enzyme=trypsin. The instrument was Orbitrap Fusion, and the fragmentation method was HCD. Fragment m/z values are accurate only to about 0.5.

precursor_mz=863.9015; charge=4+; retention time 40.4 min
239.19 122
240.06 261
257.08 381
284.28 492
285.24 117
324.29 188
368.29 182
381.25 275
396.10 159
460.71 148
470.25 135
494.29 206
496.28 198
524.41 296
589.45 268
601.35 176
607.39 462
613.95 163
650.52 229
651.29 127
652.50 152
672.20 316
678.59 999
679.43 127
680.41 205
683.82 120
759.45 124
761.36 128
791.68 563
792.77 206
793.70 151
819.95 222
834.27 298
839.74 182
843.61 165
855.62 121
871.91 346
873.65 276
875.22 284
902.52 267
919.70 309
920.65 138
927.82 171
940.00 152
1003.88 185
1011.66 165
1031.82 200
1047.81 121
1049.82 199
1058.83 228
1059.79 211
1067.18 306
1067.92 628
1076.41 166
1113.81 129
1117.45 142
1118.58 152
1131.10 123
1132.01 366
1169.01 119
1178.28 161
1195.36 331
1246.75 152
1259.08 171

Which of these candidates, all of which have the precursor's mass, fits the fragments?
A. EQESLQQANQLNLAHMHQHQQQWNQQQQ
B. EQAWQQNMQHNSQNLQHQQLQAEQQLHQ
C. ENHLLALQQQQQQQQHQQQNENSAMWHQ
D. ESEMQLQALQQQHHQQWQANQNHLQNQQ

C; ENHLLALQQQQQQQQHQQQNENSAMWHQ. Matched b and y fragment ions: 4 for A, 3 for B, 22 for C and 2 for D.

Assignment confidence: 0.99
Identified fragments: [(284.28, "y2"), (381.25, "b3"), (460.71, "b8^2"), (470.25, "y3"), (494.29, "b4"), (524.41, "b9^2"), (589.45, "b5-H2O or y14^3"), (601.35, "y4"), (607.39, "b5"), (650.52, "a6"), (652.50, "b11^2"), (672.20, "y5"), (678.59, "b6"), (679.43, "b6+i"), (759.45, "y6"), (791.68, "b7"), (792.77, "b7+i"), (873.65, "y7"), (902.52, "b8-NH3"), (919.70, "b8"), (920.65, "b8+i"), (1011.66, "y16^2"), (1047.81, "b9")]